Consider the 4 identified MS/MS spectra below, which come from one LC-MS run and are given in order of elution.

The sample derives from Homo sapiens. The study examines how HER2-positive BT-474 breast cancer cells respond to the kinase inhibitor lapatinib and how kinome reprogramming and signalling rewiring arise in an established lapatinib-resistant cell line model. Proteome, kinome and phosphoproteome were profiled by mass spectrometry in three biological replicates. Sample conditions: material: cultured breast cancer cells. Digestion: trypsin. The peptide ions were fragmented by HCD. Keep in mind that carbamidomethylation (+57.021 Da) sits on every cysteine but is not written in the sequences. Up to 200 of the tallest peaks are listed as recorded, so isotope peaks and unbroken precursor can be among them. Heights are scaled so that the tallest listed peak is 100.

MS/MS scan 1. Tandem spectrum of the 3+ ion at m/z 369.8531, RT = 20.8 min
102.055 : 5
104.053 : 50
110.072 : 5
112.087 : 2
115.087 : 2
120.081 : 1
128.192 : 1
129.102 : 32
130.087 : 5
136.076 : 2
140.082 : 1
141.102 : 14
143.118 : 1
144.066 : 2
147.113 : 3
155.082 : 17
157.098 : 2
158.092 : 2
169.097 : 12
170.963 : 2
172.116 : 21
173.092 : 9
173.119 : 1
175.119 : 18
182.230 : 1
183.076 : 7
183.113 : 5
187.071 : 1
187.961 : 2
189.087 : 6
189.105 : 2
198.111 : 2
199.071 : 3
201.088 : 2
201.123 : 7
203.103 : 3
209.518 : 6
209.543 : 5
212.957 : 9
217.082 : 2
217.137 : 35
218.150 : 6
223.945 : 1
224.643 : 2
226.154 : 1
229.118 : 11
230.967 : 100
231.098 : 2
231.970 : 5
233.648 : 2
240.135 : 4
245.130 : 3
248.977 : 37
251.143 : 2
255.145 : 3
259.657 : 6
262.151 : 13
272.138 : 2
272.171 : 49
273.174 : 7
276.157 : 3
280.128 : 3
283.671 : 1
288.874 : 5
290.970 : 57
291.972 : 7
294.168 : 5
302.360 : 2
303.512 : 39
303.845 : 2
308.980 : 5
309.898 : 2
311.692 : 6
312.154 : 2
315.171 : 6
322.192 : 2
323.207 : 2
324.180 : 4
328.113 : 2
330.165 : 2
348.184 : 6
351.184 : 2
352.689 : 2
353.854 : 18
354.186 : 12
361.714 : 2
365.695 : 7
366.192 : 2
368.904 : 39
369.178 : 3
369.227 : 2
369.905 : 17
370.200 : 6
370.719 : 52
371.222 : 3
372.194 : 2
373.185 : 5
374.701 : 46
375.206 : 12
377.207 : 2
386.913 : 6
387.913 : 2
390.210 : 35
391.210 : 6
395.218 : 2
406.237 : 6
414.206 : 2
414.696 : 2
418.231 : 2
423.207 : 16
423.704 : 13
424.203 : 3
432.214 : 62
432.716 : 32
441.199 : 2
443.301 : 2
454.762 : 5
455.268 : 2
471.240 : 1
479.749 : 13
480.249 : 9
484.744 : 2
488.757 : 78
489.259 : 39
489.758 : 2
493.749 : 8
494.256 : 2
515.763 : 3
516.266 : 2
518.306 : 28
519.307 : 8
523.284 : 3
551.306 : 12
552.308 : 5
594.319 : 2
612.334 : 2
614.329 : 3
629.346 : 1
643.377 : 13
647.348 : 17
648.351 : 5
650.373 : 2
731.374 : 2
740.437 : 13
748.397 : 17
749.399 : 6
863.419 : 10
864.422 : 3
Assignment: MLDTEKQSR
Confidence: 99%
Next best: none
Calculated monoisotopic mass: 1106.5390 Da | Precursor mass error: -1.4 ppm
Explained peaks:
* 102.06 = Imm-E
* 104.05 = Imm-M
* 112.09 = Imm-R-NH3
* 158.09 = y1-NH3
* 175.12 = y1
* 189.09 = internal-DT-CO
* 199.07 = internal-DT-H2O
* 201.12 = internal-LD-CO
* 203.10 = internal-TE-CO
* 217.08 = internal-DT
* 217.14 = a2
* 229.12 = internal-LD
* 231.10 = internal-TE
* 245.13 = b2
* 251.14 = y4-NH3^2+
* 259.66 = y4^2+
* 262.15 = y2
* 312.15 = internal-LDT-H2O
* 315.17 = y5-H2O^2+
* 324.18 = y5^2+
* 330.17 = internal-LDT
* 365.70 = y6-H2O^2+
* 366.19 = y6-NH3^2+
* 373.19 = y3-NH3
* 374.70 = y6^2+
* 375.21 = y6^2+ isotope
* 390.21 = y3
* 391.21 = y3 isotope
* 414.70 = b7-H2O^2+
* 423.21 = y7-H2O^2+
* 423.70 = b7^2+
* 424.20 = b7^2+ isotope
* 432.21 = y7^2+
* 432.72 = y7^2+ isotope
* 479.75 = y8-H2O^2+
* 480.25 = y8-H2O^2+ isotope
* 488.76 = y8^2+
* 489.26 = y8^2+ isotope
* 489.76 = y8^2+ 2nd isotope
* 518.31 = y4
* 519.31 = y4 isotope
* 647.35 = y5
* 648.35 = y5 isotope
* 731.37 = y6-NH3
* 748.40 = y6
* 749.40 = y6 isotope
* 863.42 = y7
* 864.42 = y7 isotope

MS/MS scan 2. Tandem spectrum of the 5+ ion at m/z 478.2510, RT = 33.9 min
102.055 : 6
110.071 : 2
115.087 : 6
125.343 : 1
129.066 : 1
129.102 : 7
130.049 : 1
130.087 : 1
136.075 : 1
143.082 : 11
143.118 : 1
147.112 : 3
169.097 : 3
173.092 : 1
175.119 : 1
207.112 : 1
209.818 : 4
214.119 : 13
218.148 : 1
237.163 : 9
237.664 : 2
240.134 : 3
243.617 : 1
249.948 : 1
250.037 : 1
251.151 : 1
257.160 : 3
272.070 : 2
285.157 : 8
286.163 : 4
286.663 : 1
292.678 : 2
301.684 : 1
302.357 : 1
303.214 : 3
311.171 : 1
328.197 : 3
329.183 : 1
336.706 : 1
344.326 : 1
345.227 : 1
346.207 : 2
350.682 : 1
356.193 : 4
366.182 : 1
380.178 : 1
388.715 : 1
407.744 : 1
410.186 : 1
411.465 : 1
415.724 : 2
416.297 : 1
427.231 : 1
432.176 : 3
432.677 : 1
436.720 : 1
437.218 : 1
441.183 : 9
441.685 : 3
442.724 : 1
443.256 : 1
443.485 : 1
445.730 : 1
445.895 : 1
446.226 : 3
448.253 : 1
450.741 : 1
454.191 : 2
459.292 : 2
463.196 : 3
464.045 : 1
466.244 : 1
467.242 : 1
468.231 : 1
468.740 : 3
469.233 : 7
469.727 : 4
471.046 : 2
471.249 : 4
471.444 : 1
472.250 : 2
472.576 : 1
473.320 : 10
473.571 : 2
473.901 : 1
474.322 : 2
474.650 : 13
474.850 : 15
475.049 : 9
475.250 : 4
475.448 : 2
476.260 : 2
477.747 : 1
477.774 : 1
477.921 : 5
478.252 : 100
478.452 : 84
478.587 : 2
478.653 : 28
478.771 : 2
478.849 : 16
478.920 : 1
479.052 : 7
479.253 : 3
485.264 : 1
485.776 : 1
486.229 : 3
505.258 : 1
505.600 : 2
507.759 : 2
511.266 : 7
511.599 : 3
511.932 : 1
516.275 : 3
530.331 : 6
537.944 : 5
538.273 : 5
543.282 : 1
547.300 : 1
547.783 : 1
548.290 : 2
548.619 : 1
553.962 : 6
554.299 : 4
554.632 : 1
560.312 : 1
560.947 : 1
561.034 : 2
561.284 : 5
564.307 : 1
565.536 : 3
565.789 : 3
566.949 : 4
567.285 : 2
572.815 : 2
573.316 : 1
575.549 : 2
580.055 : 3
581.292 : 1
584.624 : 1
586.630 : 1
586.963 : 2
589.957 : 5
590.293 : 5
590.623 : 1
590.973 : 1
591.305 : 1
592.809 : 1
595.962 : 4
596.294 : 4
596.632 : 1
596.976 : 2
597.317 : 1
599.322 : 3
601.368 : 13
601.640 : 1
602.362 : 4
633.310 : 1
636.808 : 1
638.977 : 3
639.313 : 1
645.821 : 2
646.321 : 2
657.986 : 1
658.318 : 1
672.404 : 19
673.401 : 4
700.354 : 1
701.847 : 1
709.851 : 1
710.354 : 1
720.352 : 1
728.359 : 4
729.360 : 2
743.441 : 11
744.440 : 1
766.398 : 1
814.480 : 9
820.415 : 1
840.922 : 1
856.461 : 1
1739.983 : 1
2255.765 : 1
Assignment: AERELEKLQNREDSSEGIRK
Confidence: 99%
Next best: none
Calculated monoisotopic mass: 2386.2201 Da | Precursor mass error: -0.6 ppm
Explained peaks:
* 102.06 = Imm-E
* 129.10 = y1-H2O
* 130.09 = y1-NH3
* 147.11 = y1
* 173.09 = a2
* 237.16 = y4^2+
* 237.66 = y4^2+ isotope
* 243.62 = b4^2+
* 292.68 = y5-H2O^2+
* 301.68 = y5^2+
* 303.21 = y2
* 356.19 = internal-LQN
* 388.72 = y7^2+
* 416.30 = y3
* 446.23 = y8^2+
* 464.05 = y19^5+
* 473.32 = y4
* 473.57 = y12^3+
* 474.32 = y4 isotope
* 474.65 = precursor-H2O^5+
* 474.85 = precursor-NH3^5+
* 475.05 = precursor-NH3^5+ isotope
* 475.25 = precursor-NH3^5+ 2nd isotope
* 475.45 = precursor-NH3^5+ 3rd isotope
* 476.26 = b8-H2O^2+
* 478.25 = precursor^5+
* 478.45 = precursor^5+ isotope
* 478.65 = precursor^5+ 2nd isotope
* 478.85 = precursor^5+ 3rd isotope
* 485.26 = b8^2+
* 486.23 = b4
* 511.27 = y13^3+
* 511.60 = y13^3+ isotope
* 511.93 = y13^3+ 2nd isotope
* 537.94 = b13^3+
* 553.96 = y14^3+
* 554.30 = y14^3+ isotope
* 554.63 = y14^3+ 2nd isotope
* 566.95 = b14^3+
* 567.29 = b14^3+ isotope
* 595.96 = b15^3+
* 596.29 = b15^3+ isotope
* 596.63 = b15^3+ 2nd isotope
* 596.98 = y15^3+
* 599.32 = b5
* 602.36 = y5
* 636.81 = y11-H2O^2+
* 638.98 = b16^3+
* 639.31 = b16^3+ isotope
* 645.82 = y11^2+
* 646.32 = y11^2+ isotope
* 657.99 = b17^3+
* 658.32 = b17^3+ isotope
* 709.85 = y12^2+
* 710.35 = b6-H2O
* 728.36 = b6
* 729.36 = b6 isotope
* 766.40 = y13^2+
* 840.92 = b14-H2O^2+
* 856.46 = b7

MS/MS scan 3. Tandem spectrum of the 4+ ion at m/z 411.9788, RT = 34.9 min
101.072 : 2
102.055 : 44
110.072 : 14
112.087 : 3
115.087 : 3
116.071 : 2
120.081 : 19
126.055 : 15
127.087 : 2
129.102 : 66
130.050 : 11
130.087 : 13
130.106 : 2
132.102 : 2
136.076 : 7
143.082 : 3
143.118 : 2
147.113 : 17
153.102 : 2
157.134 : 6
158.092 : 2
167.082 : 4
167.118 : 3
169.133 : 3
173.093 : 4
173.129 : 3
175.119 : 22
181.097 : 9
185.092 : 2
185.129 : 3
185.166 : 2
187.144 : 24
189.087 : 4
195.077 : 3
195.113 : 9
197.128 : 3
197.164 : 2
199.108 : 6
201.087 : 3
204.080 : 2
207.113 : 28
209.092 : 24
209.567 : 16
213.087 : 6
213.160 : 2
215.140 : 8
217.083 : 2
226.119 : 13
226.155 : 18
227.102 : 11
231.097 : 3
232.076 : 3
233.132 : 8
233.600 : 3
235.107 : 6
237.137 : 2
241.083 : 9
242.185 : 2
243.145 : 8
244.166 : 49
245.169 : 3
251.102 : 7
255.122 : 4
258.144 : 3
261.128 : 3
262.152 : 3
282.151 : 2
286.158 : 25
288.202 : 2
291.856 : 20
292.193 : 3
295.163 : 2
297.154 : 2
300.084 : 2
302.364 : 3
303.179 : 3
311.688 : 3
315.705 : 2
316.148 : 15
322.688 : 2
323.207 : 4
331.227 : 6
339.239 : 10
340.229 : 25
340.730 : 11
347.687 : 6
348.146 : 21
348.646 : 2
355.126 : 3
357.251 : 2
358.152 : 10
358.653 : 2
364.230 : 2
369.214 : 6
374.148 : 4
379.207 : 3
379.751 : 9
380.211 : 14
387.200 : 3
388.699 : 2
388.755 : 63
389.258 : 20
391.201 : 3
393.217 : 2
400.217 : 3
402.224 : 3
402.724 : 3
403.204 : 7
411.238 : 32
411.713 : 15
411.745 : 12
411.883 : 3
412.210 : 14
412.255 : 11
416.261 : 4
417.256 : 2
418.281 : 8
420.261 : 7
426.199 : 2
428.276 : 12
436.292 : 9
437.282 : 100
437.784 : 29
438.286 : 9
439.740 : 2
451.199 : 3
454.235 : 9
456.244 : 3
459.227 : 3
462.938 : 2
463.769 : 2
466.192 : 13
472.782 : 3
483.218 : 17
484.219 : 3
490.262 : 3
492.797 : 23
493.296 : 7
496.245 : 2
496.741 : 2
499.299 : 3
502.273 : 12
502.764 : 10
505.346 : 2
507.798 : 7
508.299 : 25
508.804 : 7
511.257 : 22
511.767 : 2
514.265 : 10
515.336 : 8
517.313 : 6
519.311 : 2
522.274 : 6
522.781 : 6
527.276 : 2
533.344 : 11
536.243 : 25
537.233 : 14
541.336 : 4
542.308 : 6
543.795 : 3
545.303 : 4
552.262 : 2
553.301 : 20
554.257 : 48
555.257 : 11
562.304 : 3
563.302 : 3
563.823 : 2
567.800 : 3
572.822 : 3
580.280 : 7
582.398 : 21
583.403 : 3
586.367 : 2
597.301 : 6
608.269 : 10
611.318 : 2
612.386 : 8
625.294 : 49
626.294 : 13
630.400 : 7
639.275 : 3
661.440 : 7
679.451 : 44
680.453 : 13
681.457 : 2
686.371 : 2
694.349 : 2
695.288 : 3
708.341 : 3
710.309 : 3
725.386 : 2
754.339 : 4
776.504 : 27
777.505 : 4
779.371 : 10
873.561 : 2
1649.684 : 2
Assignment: EENKAAEPPPPKIPK
Confidence: 90%
Next best: none
Calculated monoisotopic mass: 1643.8883 Da | Precursor mass error: -1.3 ppm
Explained peaks:
* 102.06 = a1
* 129.10 = y1-H2O
* 130.09 = y1-NH3
* 130.11 = y1-H2O isotope
* 147.11 = y1
* 226.16 = y2-H2O
* 231.10 = a2
* 241.08 = b2-H2O
* 244.17 = y2
* 245.17 = y2 isotope
* 291.86 = y8^3+
* 292.19 = y8^3+ isotope
* 323.21 = internal-PPK
* 339.24 = y3-H2O
* 340.23 = y6^2+
* 340.73 = y6^2+ isotope
* 355.13 = b3-H2O
* 357.25 = y3
* 388.76 = y7^2+
* 389.26 = y7^2+ isotope
* 400.22 = internal-KAAE
* 420.26 = internal-PPPK
* 426.20 = b8-H2O^2+
* 436.29 = internal-PPKI
* 437.28 = y8^2+
* 437.78 = y8^2+ isotope
* 438.29 = y8^2+ 2nd isotope
* 462.94 = y13^3+
* 483.22 = b4-H2O
* 484.22 = b4-H2O isotope
* 492.80 = y9-H2O^2+
* 493.30 = y9-H2O^2+ isotope
* 517.31 = internal-PPPPK
* 533.34 = internal-PPPKI
* 554.26 = b5-H2O
* 555.26 = b5-H2O isotope
* 582.40 = y5
* 583.40 = y5 isotope
* 625.29 = b6-H2O
* 626.29 = b6-H2O isotope
* 630.40 = internal-PPPPKI
* 679.45 = y6
* 680.45 = y6 isotope
* 681.46 = y6 2nd isotope
* 754.34 = b7-H2O
* 776.50 = y7
* 777.51 = y7 isotope
* 873.56 = y8

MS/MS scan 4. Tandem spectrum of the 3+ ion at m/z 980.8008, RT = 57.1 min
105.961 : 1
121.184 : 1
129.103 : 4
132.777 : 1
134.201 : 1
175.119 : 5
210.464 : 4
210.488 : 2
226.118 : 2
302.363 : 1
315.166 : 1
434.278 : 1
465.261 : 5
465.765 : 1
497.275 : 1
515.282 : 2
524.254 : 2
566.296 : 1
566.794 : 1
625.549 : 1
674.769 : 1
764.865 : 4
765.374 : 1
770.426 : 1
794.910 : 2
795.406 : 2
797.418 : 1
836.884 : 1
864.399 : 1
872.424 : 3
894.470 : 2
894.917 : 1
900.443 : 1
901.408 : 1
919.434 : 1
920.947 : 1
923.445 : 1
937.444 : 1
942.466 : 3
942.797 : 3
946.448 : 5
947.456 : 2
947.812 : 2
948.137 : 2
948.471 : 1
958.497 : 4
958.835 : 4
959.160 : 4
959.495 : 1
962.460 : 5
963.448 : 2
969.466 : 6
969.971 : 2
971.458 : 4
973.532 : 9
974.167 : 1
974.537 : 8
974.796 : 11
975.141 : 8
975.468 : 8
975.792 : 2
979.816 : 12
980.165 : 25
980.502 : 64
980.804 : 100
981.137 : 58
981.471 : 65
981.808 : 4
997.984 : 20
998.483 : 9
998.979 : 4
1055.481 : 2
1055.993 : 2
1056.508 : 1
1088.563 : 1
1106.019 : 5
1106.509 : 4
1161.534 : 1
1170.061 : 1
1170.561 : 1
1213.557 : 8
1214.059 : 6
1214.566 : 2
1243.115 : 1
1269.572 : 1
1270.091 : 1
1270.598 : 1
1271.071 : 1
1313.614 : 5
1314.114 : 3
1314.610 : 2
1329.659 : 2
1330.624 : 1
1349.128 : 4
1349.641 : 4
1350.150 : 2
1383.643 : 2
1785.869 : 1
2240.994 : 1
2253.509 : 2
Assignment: DKASLSQTDGPPAGSPGQDSDLRQELDR
Confidence: 99%
Next best: none
Calculated monoisotopic mass: 2939.3857 Da | Precursor mass error: -1.7 ppm
Explained peaks:
* 175.12 = y1
* 226.12 = b2-H2O
* 315.17 = b3
* 465.26 = y7^2+
* 465.77 = y7^2+ isotope
* 497.28 = b5-H2O
* 515.28 = b5
* 566.30 = y9^2+
* 566.79 = y9^2+ isotope
* 764.87 = y13^2+
* 765.37 = y13^2+ isotope
* 836.88 = y15^2+
* 872.42 = y16^2+
* 920.95 = y17^2+
* 946.45 = b9
* 947.46 = b9 isotope
* 969.47 = y18^2+
* 969.97 = y18^2+ isotope
* 974.80 = precursor-H2O^3+
* 980.80 = precursor^3+
* 981.14 = precursor^3+ isotope
* 981.47 = precursor^3+ 2nd isotope
* 981.81 = precursor^3+ 3rd isotope
* 997.98 = y19^2+
* 998.48 = y19^2+ isotope
* 998.98 = y19^2+ 2nd isotope
* 1055.48 = y20^2+
* 1106.02 = y21^2+
* 1161.53 = y22-NH3^2+
* 1170.06 = y22^2+
* 1170.56 = y22^2+ isotope
* 1213.56 = y23^2+
* 1214.06 = y23^2+ isotope
* 1214.57 = y23^2+ 2nd isotope
* 1269.57 = b25^2+
* 1270.09 = y24^2+
* 1270.60 = y24^2+ isotope
* 1313.61 = y25^2+
* 1314.11 = y25^2+ isotope
* 1314.61 = y25^2+ 2nd isotope
* 1349.13 = y26^2+
* 1349.64 = y26^2+ isotope
* 1350.15 = y26^2+ 2nd isotope
* 1383.64 = b27^2+